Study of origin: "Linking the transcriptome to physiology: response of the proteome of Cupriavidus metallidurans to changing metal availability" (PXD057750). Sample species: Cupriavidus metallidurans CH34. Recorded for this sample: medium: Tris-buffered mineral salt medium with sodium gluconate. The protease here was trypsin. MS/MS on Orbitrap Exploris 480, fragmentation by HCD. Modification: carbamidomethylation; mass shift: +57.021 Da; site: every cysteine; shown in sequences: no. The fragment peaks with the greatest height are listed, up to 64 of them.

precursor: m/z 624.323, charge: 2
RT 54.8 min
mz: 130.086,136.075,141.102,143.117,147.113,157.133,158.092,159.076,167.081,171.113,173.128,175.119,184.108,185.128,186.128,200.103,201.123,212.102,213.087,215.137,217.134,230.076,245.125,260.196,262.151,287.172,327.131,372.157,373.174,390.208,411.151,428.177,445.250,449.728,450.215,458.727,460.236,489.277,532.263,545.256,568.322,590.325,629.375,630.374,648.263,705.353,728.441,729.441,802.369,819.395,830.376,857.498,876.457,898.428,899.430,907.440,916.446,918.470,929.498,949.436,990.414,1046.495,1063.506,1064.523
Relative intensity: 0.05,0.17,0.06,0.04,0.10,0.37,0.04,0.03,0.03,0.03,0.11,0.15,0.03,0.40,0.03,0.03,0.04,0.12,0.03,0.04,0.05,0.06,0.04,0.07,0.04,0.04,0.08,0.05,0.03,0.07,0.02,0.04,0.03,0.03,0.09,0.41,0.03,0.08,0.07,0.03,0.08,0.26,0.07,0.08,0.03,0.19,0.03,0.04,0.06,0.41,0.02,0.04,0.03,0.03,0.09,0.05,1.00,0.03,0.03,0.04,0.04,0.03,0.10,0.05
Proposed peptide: ALFPNDTVQSR, 99%
Formula: C54H86N16O18 | Calculated mass: 1246.6306 Da | Bonds covered: 9 of 10 | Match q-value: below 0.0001 | Protein match: Ferritin-like domain-containing protein (Rmet_0077, Q1LSB3) | Order taken from the database: A1-L2
Fragment ions: 157.13 is a2 | 158.09 is y1-NH3 | 173.13 is int. TV-CO | 175.12 is y1 | 184.11 is int. PN-CO | 185.13 is b2 | 201.12 is int. TV | 212.10 is int. PN | 230.08 is int. ND | 245.13 is y2-NH3 | 262.15 is y2 | 327.13 is int. PND | 390.21 is y3 | 428.18 is int. PNDT | 450.22 is y8-NH3 2+ | 458.73 is y8 2+ | 489.28 is y4 | 532.26 is y9 2+ | 590.33 is y5 | 705.35 is y6 | 802.37 is y7-NH3 | 819.40 is y7 | 898.43 is y8-H2O | 916.45 is y8 | 1046.50 is y9-NH3 | 1063.51 is y9